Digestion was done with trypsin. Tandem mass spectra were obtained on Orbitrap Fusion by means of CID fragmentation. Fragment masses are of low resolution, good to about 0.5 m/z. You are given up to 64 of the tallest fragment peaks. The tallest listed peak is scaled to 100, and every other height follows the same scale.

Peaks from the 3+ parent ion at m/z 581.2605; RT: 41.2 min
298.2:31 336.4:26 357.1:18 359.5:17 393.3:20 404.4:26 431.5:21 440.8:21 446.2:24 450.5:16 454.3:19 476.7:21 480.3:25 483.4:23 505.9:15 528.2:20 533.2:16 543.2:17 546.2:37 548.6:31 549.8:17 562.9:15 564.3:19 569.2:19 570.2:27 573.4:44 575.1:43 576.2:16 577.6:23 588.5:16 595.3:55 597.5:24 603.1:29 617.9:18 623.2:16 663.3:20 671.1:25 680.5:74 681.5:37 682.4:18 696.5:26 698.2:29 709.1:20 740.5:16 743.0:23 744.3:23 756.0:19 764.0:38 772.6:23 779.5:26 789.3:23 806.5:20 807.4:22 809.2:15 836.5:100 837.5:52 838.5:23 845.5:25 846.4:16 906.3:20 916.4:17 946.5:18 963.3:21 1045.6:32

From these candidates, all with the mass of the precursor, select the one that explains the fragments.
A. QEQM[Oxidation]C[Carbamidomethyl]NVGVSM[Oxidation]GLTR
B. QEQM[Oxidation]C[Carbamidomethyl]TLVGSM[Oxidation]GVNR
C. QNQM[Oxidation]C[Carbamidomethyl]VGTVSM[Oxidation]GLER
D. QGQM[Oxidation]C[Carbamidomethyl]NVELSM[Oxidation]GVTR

A fits best.

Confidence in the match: 0.99
Annotation: y(4) at 446.2, b(4) at 533.2, b(10)++ at 575.1, y(6) at 680.5, y(6) iso1 at 681.5, y(13)++ at 743.0, y(7) at 779.5, b(6)-H2O at 789.3, b(6) or y(14)++ at 807.4, y(8) at 836.5, y(8) iso1 at 837.5, b(7) at 906.3, b(8) at 963.3